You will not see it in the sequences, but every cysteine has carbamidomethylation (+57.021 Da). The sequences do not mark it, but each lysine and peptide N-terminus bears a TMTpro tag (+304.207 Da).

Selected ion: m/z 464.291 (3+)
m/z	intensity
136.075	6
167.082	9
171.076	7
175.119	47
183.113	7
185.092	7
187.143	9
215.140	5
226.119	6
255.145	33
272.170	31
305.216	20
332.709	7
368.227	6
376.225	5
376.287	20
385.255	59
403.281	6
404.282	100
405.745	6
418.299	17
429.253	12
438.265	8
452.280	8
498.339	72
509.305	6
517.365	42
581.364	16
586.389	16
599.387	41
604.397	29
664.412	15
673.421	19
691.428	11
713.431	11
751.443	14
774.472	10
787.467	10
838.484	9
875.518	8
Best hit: VLSSTTLLPR
ID confidence: 0.99
Other possibilities: -
Theoretical neutral mass: 1389.8516 Da; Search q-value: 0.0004; Taxon: Homo sapiens; Measured neutral mass: 1389.851 Da
Identified fragments: 404.282 is b1, 498.339 is y4, 385.255 is y3, 175.119 is y1, 517.365 is b2, 599.387 is y5, 255.145 is y2-NH3, 272.170 is y2, 604.397 is b3, 376.287 is a1, 305.216 is tag ion, 673.421 is b4-H2O, 586.389 is b3-H2O, 691.428 is b4, 787.467 is y7, 774.472 is b5-H2O, 187.143 is int(TL-CO), 875.518 is b6-H2O, 368.227 is y3-NH3, 215.140 is int(TL)

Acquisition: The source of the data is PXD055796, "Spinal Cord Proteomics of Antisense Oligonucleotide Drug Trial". Sampled organism(s): Homo sapiens. Peptides were produced with trypsin as the protease. The mass spectrometer used was Orbitrap Astral, with HCD as the fragmentation method.